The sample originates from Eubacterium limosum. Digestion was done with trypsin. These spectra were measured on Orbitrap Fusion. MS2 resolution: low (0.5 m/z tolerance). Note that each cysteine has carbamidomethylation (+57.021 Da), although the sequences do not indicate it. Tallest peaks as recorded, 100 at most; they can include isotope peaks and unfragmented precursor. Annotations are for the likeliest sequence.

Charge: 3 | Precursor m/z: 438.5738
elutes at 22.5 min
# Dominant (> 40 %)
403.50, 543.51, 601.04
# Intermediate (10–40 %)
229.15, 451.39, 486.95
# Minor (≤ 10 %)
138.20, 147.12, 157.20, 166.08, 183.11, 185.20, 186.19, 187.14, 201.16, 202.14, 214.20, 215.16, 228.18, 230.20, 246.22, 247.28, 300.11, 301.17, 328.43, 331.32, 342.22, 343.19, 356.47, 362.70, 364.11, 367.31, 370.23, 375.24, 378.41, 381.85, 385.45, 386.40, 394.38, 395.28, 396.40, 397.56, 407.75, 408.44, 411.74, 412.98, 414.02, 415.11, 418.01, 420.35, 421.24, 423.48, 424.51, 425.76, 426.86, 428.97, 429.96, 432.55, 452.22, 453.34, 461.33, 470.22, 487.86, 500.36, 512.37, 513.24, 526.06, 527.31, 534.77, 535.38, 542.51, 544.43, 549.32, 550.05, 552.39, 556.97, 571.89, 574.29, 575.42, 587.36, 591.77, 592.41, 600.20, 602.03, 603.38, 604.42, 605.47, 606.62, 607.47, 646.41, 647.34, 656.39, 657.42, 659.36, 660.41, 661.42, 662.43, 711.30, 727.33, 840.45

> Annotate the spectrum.
y2 +VK at 246.22, y8^2+ at 451.39, y9^2+ +A at 486.95, y10^2+ +L at 543.51, y11^2+ +D at 601.04, b2 +ID at 229.15, b3 +L at 342.22, b8^2+ at 412.98, a2 at 201.16

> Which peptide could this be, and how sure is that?
- IDLASARPDEVK, high

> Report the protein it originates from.
Elongation factor 4 (lepA, A0ABT5ULG5), residues 137 to 148.

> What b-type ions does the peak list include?
b2, b3 and b8.

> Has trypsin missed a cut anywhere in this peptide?
No missed sites.

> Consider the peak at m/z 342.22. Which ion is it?
m/z 342.22, ion b3, the first 3 residues (IDL), charge 1+.